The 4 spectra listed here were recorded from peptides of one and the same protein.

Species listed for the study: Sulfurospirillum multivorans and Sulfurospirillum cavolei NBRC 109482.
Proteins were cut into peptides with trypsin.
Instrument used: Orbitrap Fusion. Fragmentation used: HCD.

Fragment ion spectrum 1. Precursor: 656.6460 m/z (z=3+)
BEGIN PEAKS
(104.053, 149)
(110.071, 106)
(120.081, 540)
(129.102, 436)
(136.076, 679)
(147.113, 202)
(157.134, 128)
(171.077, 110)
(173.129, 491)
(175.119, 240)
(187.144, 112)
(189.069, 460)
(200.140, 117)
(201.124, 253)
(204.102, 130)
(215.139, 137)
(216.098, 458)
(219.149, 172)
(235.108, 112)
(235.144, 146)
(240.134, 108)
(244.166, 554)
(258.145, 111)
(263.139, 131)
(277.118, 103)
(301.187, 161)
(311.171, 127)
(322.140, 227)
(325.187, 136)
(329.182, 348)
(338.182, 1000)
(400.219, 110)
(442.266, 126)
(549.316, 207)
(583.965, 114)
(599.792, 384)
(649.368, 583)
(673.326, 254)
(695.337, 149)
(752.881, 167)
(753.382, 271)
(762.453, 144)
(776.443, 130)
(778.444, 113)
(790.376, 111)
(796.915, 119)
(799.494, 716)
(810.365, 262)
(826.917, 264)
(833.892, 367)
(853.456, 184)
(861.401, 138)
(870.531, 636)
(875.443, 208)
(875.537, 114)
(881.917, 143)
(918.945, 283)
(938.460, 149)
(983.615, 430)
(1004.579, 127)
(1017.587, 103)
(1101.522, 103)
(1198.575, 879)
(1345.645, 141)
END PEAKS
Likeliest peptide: MGLSAYFPYKDIEDYR
Certainty: 0.99
Ions assigned:
  104.053 Imm-M
  120.081 Imm-F
  136.076 Imm-Y
  175.119 y(1)
  189.069 b(2)
  240.134 internal GLS-H2O
  258.145 internal GLS
  322.140 internal SAY
  338.182 y(2)
  599.792 y(9)++
  673.326 y(10)++
  695.337 y(5)
  790.376 y(12)++
  810.365 y(6)
  833.892 y(13)++
  881.917 y(14)-NH3++
  918.945 y(15)++
  938.460 y(7)
  1101.522 y(8)
  1198.575 y(9)
  1345.645 y(10)
Another precursor seems to contribute: SGALLAPVTLLEK, 2+, precursor 656.40. Ions: y(1) 147.113, b(3) 216.098, b(4) 329.182, b(5) 442.266, y(7) 799.494, y(8) 870.531, y(9) 983.615

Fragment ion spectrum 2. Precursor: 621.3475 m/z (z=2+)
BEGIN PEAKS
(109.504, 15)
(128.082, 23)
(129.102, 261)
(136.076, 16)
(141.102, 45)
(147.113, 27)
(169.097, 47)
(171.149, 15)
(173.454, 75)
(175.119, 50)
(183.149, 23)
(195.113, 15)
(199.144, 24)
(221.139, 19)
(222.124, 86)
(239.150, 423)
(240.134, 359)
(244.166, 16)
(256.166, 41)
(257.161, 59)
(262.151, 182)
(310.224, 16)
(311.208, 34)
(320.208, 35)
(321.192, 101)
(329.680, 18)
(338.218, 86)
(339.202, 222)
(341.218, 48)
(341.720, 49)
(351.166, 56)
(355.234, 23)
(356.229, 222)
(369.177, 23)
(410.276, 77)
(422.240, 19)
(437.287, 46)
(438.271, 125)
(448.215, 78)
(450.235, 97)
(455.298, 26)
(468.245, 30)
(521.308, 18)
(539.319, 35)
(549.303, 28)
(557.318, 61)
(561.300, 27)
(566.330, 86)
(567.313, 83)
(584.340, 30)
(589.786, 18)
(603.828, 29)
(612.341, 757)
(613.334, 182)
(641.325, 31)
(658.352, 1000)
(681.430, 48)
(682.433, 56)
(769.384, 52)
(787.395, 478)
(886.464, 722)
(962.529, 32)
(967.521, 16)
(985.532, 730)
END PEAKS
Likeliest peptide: QKVVEPIGESR
Certainty: 0.99
Ions assigned:
  171.149 internal VV-CO
  175.119 y(1)
  199.144 internal VV
  239.150 b(2)-H2O
  240.134 b(2)-NH3
  257.161 b(2)
  262.151 y(2)
  329.680 y(6)++
  338.218 b(3)-H2O
  339.202 b(3)-NH3
  356.229 b(3)
  437.287 b(4)-H2O
  438.271 b(4)-NH3
  448.215 y(4)
  455.298 b(4)
  557.318 y(10)++
  561.300 y(5)
  566.330 b(5)-H2O
  567.313 b(5)-NH3
  584.340 b(5)
  612.341 precursor-H2O++
  641.325 y(6)-NH3
  658.352 y(6)
  769.384 y(7)-H2O
  787.395 y(7)
  886.464 y(8)
  962.529 b(9)-H2O
  967.521 y(9)-H2O
  985.532 y(9)

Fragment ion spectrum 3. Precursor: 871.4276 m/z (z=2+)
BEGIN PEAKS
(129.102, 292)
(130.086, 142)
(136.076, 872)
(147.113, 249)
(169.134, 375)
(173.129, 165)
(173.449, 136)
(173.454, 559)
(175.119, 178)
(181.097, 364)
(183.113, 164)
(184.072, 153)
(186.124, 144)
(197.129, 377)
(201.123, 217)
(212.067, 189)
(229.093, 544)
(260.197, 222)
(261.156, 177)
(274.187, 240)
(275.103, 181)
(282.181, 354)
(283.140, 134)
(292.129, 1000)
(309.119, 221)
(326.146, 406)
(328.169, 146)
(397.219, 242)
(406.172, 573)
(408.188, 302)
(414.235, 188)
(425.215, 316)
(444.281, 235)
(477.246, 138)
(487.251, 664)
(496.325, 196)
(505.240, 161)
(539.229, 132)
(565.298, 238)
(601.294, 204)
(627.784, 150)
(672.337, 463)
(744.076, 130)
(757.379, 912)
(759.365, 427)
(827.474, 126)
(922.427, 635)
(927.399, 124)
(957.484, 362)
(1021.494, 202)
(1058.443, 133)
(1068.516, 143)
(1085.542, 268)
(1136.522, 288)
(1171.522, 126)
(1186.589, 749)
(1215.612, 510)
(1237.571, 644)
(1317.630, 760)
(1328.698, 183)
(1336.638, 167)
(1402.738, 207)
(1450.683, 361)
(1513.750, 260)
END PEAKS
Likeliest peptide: NNPVMTQSNMEHVIK
Certainty: 0.90
Ions assigned:
  129.102 y(1)-H2O
  130.086 y(1)-NH3
  147.113 y(1)
  212.067 b(2)-NH3
  229.093 b(2)
  260.197 y(2)
  309.119 b(3)-NH3
  326.146 b(3)
  328.169 internal PVM
  397.219 a(4)
  408.188 b(4)-NH3
  425.215 b(4)
  496.325 y(4)
  539.229 b(5)-NH3
  757.379 y(13)++
  957.484 y(8)
  1068.516 y(9)-NH3
  1085.542 y(9)
  1186.589 y(10)
  1317.630 y(11)
  1513.750 y(13)
Another precursor seems to contribute: YQNVTDVYGTNPENK, 2+, precursor 871.40. Ions: y(2) 261.156, b(2) 292.129, b(3) 406.172, y(4) 487.251, b(4) 505.240, y(5) 601.294, y(7) 759.365, y(8) 922.427, y(9) 1021.494, y(10) 1136.522, y(11) 1237.571, y(12) 1336.638, y(13) 1450.683

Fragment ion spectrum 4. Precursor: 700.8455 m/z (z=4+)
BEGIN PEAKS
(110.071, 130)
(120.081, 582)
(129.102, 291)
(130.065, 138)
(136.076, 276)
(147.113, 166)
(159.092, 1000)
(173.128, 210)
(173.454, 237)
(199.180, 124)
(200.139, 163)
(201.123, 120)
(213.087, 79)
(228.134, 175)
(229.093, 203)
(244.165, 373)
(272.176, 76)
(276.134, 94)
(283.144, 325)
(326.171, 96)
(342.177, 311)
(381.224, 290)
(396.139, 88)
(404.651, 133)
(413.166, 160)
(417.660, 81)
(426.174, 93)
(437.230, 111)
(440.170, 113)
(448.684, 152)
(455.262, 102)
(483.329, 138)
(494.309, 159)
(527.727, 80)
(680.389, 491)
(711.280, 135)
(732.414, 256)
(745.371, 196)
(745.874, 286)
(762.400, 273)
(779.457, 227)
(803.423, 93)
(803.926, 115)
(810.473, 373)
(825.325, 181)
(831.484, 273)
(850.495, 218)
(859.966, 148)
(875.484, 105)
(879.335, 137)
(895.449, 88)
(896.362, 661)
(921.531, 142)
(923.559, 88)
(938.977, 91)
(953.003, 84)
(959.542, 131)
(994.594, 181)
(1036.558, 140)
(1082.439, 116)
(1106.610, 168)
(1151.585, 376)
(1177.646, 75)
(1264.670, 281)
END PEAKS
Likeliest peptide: SNSHNGNNAWLNNLLDDAAVWIHPK
Certainty: 0.99
Ions assigned:
  110.071 Imm-H
  129.102 y(1)-H2O
  147.113 y(1)
  159.092 Imm-W
  200.139 internal LN-CO
  228.134 internal LN
  229.093 internal NN
  244.165 y(2)
  342.177 internal LNN
  381.224 y(3)
  404.651 b(8)-NH3++
  413.166 b(8)++
  426.174 b(4)
  437.230 internal WIH
  440.170 b(9)-NH3++
  448.684 b(9)++
  455.262 internal LNNL
  494.309 y(4)
  680.389 y(5)
  711.280 b(7)
  779.457 y(6)
  803.423 y(14)++
  803.926 y(14)++ isotope
  825.325 b(8)
  850.495 y(7)
  859.966 y(15)++
  879.335 b(9)-NH3
  896.362 b(9)
  921.531 y(8)
  953.003 y(16)++
  1036.558 y(9)
  1082.439 b(10)
  1151.585 y(10)
  1264.670 y(11)

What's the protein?
Polysulfide reductase, subunit A (psrA, A0AA86AJK7, Sulfurospirillum multivorans).

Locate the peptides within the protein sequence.
NNPVMTQSNMEHVIK (448-462), QKVVEPIGESR (515-525), MGLSAYFPYKDIEDYR (538-553), SNSHNGNNAWLNNLLDDAAVWIHPK (653-677).

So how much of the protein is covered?
9%, that is 67 of 763 residues.